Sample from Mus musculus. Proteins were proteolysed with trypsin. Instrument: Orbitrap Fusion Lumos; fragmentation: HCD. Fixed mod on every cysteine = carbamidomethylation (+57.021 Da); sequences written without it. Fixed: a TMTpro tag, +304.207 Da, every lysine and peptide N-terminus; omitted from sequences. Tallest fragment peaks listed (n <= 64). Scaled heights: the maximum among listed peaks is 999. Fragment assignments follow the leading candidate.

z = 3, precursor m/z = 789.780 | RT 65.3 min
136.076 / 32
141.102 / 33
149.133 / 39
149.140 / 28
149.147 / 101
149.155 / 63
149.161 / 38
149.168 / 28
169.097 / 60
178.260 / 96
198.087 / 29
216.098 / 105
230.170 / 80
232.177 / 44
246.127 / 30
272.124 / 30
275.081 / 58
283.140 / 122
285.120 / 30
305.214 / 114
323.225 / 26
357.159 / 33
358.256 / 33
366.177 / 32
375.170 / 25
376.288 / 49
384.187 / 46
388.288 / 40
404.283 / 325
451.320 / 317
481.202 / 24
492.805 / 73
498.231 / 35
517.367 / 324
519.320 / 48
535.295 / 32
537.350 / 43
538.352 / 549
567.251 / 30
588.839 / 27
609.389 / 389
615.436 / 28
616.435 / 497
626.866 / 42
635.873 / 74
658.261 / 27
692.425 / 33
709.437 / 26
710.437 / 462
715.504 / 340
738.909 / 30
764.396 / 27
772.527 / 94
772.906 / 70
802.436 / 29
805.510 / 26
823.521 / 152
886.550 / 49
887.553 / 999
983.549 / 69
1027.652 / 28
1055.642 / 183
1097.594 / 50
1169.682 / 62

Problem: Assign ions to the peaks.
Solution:
451.320,y1 +K
538.352,y2 +S
609.389,y3 +A
710.437,y4 +T
823.521,y5 +L
983.549,y6 +C
1097.594,y7 +N
404.283,b1 +V
517.367,b2 +I
616.435,b3 +V
715.504,b4 +V
772.527,b5 +G
887.553,b6 +N[Deamidated]
1055.642,b8 +PA
1169.682,b9 +N
692.425,y4-H2O
805.510,y5-H2O
376.288,a1
1027.652,a8
141.102,internal PA-CO
169.097,internal PA
198.087,internal NT-H2O
216.098,internal NT
272.124,internal VGN[Deamidated]
275.081,internal NC
283.140,internal PAN
357.159,internal CLT-H2O
375.170,internal CLT
384.187,internal PANT
498.231,internal PANTN
658.261,internal PANTNC
305.214,whole tag

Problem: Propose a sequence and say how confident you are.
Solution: VIVVGN[Deamidated]PANTNCLTASK
Assignment confidence: 0.99
Other candidates: none

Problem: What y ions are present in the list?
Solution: y1, y2, y3, y4, y5, y6 and y7.